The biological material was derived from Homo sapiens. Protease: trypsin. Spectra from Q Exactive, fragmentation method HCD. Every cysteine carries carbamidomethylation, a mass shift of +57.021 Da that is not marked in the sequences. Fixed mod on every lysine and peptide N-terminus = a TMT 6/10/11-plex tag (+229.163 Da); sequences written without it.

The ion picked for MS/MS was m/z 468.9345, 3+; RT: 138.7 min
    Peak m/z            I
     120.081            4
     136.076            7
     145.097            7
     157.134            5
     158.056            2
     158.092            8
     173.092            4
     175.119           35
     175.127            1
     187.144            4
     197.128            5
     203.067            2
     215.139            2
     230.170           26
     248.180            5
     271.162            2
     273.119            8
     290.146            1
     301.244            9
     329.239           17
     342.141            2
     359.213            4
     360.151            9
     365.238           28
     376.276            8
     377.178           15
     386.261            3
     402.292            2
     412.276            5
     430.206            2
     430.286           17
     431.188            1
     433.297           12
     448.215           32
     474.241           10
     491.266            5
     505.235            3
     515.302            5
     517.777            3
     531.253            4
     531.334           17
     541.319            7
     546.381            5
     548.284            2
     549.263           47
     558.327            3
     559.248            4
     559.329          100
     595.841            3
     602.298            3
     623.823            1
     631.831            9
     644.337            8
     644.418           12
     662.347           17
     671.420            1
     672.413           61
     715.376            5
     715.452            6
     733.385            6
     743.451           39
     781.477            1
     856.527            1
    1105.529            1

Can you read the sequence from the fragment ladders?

The precursor at m/z 468.9345 with charge 3+ has a neutral mass of 1403.782 Da.

Take water plus a proton (19.018) as the start and read the y series from the C-terminus:
y1 175.119: +156.101 = R
y2 290.146: +115.027 = D
y3 377.178: +87.032 = S
y4 448.215: +71.037 = A
y5 549.263: +101.048 = T
y6 662.347: +113.084 = L/I
y7 733.385: +71.038 = A
Step from the last y ion to MH+: 671.40 = a gap, left open

From the N-terminus, the b series, with one proton (1.007) as its origin:
b1 329.239: +328.232 = V with the terminal +229.16
b2 430.286: +101.047 = T
b3 559.329: +129.043 = E
b4 672.413: +113.084 = L/I
b5 743.451: +71.038 = A
b6 856.527: +113.076 = L/I

The matched peptide reads VTELALTASDR and has a calculated mass of 1403.782 Da. The steps do not tell L from I, so the letters chosen there are not shown by the ladders.

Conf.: 99%
Fragment matches:
y1 175.119
y2 290.146
y3 377.178
y4 448.215
y5 549.263
y6 662.347
y7 733.385
b1 329.239
b2 430.286
b3 559.329
b4 672.413
b5 743.451
b6 856.527
y1-NH3 158.092
y2-NH3 273.119
y3-NH3 360.151
y4-H2O 430.206
y4-NH3 431.188
y5-H2O 531.253
y6-H2O 644.337
y7-H2O 715.376
b2-H2O 412.276
b3-H2O 541.319
a1 301.244
a2 402.292
a3 531.334
a4 644.418
a5 715.452
internal TA-CO 145.097
internal TA 173.092
internal LT-CO 187.144
internal LT-H2O 197.128
internal SD 203.067
internal LT 215.139
cleaved tag 230.170